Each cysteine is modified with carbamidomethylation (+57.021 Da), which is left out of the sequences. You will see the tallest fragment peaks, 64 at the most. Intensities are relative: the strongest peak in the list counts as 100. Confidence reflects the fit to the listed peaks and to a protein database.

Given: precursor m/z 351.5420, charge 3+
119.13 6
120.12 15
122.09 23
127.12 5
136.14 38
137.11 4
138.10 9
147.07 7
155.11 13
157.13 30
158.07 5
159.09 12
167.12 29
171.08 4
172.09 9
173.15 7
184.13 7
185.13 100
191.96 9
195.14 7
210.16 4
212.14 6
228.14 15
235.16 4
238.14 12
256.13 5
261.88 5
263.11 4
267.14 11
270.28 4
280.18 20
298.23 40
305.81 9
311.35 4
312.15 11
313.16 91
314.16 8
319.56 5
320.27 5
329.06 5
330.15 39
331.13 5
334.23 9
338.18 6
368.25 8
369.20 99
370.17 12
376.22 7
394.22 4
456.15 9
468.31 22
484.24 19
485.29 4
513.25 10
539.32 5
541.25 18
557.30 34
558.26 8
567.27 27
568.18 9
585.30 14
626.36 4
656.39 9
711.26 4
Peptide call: YR(+10)PGTVALR(+10)
Conf.: confident, 99%
Theoretical neutral mass: 1051.6042 Da
Precursor mass error: +0.0 ppm
Cleavages seen: 7 of 8
Measured neutral mass: 1051.604 Da
Order not fixed by the main ion series: Y1-R2
Interpreted peaks: {"Y immonium": 136.14, "y1-H2O": 167.12, "y1": 185.13, "y2-H2O": 280.18, "y2": 298.23, "b2-H2O": 312.15, "b2": 330.15, "y3": 369.20, "y3 isotope": 370.17, "y4": 468.31, "b4": 484.24, "b4 isotope": 485.29, "b5-H2O": 567.27, "b5-H2O isotope": 568.18, "b5": 585.30, "y6": 626.36}

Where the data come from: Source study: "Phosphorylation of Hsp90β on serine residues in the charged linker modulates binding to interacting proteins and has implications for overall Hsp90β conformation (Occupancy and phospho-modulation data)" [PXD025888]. Sample species: Homo sapiens. The spectra were recorded on Orbitrap Fusion. Low-resolution MS/MS; allow 0.5 m/z on fragment masses.